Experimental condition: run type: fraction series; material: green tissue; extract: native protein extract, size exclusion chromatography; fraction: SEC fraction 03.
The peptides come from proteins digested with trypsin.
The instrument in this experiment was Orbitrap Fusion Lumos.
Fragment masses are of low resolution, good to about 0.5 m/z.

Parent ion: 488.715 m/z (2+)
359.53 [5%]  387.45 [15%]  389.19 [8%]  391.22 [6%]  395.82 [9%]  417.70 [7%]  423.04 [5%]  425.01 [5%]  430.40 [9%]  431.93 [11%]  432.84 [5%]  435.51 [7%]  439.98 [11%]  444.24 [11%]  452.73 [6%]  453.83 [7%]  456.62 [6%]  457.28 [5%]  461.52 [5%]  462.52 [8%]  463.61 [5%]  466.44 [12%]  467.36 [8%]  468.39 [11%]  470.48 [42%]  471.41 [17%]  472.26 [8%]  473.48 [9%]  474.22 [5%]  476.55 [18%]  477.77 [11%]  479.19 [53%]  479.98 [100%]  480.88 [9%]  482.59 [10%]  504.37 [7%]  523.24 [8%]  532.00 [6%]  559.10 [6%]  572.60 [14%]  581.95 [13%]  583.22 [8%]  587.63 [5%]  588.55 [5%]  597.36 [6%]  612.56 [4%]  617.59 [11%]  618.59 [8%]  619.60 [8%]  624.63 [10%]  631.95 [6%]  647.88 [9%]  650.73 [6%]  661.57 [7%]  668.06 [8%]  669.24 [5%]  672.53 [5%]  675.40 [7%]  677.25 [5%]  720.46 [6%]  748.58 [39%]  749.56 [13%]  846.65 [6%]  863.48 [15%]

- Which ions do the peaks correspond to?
  504.37 y4 | 619.60 y5 | 748.58 y6 | 863.48 y7 | 473.48 b4 | 479.98 precursor-18(2+) | 749.56 y6 iso1

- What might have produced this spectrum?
  LDEDDVDR (firm, 98%)

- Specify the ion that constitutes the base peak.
  mz=479.98; ion=precursor-18(2+); description=the whole peptide after loss of water

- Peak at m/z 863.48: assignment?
  The identity of the m/z 863.48 peak is y7: the last 7 residues (DEDDVDR), charge 1+.

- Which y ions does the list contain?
  y4, y5, y6 and y7.